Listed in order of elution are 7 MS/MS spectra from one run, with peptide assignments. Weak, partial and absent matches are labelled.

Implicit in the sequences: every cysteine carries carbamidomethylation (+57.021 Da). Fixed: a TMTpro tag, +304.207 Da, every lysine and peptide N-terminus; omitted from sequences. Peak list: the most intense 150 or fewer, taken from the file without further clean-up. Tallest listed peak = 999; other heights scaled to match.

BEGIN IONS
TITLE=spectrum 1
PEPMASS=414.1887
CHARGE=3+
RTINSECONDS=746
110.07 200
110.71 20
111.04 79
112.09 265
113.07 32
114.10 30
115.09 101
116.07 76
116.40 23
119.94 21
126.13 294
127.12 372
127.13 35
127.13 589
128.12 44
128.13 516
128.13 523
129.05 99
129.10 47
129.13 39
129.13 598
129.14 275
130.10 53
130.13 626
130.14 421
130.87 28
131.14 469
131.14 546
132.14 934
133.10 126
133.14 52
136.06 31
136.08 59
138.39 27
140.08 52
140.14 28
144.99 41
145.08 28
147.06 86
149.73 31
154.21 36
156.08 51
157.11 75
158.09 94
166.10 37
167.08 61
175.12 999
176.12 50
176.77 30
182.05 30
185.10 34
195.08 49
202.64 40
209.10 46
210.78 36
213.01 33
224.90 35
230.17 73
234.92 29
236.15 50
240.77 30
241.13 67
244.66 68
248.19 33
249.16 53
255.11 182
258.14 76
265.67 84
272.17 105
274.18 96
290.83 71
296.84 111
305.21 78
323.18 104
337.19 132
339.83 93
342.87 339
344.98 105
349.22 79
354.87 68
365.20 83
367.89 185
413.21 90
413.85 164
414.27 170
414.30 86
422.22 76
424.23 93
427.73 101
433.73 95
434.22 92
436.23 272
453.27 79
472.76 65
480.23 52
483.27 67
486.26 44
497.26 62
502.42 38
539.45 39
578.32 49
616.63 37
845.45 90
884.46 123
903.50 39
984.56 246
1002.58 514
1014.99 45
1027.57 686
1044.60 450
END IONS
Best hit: unassigned

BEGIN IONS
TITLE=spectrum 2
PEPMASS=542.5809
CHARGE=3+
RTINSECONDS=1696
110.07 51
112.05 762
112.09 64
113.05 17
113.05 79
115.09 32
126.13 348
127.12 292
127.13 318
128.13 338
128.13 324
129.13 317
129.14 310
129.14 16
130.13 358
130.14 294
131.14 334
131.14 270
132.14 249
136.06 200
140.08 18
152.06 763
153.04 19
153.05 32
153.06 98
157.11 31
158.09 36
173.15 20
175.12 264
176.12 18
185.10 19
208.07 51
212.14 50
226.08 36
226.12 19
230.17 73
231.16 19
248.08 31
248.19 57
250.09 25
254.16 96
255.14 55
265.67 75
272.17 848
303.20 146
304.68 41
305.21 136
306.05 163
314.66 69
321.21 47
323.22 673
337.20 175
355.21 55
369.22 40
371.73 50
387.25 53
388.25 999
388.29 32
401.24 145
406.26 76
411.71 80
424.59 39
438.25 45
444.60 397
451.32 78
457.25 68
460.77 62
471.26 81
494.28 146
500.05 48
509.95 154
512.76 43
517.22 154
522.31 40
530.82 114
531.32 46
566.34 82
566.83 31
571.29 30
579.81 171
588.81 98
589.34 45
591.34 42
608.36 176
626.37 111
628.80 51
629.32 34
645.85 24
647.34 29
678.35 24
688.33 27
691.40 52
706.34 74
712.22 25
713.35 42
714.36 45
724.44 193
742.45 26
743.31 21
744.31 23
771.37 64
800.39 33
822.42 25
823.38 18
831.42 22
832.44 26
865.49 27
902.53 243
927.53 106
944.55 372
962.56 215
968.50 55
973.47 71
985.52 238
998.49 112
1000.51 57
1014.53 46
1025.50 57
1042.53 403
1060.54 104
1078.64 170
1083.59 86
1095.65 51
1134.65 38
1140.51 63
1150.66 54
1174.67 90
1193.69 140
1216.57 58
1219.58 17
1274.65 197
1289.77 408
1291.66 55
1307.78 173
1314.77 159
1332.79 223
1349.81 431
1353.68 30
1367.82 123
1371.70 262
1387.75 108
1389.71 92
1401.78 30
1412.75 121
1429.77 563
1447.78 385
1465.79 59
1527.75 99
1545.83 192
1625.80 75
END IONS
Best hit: no confident match

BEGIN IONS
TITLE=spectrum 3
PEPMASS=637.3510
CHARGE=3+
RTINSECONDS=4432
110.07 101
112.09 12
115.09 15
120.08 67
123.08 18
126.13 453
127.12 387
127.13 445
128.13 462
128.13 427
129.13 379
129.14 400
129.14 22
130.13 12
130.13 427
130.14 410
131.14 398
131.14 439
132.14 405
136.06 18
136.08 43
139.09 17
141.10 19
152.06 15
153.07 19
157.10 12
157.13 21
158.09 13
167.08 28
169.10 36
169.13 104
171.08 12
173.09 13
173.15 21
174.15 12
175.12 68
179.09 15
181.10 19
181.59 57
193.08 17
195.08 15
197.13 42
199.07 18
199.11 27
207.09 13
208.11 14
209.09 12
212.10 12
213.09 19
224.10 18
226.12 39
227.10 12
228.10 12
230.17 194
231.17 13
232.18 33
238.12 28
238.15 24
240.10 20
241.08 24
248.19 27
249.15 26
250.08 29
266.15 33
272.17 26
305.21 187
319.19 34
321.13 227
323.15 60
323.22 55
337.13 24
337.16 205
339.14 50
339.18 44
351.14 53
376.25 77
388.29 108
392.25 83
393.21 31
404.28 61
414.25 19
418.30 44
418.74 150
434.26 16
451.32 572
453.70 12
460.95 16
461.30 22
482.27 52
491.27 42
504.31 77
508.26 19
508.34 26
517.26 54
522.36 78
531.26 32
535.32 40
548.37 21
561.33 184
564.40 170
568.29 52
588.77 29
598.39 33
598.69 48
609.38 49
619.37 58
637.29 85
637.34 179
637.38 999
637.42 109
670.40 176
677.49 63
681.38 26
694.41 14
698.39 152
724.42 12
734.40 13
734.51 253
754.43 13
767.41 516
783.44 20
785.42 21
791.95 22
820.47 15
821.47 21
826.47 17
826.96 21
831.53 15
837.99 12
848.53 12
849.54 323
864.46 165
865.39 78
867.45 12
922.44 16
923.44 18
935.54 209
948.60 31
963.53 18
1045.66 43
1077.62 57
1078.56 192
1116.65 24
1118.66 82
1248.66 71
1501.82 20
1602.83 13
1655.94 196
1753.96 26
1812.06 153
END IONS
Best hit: unknown

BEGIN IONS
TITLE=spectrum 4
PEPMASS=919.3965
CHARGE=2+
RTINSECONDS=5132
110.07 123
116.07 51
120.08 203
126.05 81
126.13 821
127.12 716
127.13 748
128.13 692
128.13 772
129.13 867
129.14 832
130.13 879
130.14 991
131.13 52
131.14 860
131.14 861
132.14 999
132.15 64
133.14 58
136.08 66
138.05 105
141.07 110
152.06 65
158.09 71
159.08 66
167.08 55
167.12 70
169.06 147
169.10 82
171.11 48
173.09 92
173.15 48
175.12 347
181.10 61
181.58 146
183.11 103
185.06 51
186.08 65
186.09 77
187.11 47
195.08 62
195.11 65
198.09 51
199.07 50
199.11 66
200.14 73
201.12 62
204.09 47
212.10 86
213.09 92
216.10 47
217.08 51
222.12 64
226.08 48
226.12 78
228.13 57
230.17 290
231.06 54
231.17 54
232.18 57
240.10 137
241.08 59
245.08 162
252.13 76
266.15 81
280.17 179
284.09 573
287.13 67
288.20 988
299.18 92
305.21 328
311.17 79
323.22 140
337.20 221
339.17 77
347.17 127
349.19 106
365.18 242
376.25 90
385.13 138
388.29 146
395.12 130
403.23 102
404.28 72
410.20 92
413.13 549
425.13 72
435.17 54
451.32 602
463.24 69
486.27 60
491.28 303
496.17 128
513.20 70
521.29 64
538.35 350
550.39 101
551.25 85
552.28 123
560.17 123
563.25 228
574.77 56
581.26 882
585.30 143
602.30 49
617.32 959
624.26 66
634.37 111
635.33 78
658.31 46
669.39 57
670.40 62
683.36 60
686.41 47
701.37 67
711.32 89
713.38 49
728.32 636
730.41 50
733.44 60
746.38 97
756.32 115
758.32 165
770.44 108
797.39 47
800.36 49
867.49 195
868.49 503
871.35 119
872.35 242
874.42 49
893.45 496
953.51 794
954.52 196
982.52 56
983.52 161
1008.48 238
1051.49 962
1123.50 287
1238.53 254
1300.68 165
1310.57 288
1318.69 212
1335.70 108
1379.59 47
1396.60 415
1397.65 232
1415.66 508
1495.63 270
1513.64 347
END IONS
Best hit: no reliable match

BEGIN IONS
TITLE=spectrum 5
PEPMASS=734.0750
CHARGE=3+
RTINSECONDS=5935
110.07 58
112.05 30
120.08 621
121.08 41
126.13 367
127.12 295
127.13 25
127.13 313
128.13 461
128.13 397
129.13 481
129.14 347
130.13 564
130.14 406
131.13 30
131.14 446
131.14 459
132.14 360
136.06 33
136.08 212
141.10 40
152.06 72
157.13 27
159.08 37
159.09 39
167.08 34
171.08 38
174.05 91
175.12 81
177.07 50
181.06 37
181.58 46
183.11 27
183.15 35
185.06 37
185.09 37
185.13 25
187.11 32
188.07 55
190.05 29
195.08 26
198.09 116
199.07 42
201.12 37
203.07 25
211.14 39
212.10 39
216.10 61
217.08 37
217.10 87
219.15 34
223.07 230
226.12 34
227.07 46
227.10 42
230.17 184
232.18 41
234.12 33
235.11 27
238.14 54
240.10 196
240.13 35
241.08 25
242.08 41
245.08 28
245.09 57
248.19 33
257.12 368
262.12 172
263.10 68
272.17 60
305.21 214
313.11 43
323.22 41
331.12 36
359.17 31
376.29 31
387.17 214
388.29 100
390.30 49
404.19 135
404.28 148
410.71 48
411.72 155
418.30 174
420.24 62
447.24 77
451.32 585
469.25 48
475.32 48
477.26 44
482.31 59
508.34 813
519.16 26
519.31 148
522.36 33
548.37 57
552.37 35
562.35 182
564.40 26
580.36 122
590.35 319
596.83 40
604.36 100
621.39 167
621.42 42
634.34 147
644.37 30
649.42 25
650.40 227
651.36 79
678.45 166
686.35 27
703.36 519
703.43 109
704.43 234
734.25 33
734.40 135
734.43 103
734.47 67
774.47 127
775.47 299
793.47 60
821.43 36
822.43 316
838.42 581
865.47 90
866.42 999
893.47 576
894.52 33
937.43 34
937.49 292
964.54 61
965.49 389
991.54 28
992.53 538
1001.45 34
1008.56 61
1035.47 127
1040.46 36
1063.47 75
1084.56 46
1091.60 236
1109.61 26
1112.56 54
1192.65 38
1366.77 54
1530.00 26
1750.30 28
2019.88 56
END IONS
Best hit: unassigned

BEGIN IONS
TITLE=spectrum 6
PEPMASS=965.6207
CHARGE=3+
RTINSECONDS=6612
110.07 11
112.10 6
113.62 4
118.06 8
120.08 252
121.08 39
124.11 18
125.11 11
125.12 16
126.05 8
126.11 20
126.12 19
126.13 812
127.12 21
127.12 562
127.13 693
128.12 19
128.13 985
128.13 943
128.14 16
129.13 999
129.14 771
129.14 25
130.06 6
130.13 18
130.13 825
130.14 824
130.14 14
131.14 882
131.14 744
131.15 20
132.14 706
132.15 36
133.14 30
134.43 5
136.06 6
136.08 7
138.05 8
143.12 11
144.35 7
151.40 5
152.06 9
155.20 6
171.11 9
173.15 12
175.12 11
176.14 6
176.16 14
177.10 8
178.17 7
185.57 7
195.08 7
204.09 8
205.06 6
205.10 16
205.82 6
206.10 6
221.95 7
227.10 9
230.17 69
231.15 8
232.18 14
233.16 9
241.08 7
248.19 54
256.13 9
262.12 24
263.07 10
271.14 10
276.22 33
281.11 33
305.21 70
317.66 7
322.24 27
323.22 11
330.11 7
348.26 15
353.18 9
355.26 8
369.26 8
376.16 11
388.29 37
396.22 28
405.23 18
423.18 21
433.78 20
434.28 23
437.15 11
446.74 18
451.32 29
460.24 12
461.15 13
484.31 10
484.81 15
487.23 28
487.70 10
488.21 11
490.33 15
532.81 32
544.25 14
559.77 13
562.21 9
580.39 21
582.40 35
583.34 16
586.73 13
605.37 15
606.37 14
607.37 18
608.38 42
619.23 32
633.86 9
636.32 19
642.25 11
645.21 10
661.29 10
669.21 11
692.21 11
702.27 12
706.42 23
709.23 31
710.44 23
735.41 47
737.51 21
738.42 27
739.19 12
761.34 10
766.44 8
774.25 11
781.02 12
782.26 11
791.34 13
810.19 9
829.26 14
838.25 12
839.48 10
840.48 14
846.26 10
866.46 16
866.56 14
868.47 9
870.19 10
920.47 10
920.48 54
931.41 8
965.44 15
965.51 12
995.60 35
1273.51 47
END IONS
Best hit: not identified

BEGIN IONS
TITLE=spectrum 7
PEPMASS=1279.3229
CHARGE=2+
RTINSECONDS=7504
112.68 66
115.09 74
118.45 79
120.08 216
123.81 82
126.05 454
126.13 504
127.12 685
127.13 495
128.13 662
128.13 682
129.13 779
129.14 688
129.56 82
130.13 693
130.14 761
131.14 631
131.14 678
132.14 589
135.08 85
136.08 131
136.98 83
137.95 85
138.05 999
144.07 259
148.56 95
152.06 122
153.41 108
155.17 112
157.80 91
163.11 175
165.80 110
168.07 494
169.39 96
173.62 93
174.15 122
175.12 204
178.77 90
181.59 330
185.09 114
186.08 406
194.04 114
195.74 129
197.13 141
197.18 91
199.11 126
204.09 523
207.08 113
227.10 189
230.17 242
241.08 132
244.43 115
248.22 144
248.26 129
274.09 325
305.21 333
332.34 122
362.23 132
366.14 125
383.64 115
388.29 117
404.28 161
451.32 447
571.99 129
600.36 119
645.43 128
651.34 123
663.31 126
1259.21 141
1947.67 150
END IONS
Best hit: no peptide assigned

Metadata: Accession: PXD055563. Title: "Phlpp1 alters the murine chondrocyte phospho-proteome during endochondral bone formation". The biological source of the sample is Mus musculus. Sample details: material: chondrocytes; extract: phosphopeptide enriched (Fe-NTA); fraction: 11. Proteins were digested with trypsin. Instrument for these spectra: Orbitrap Fusion Lumos.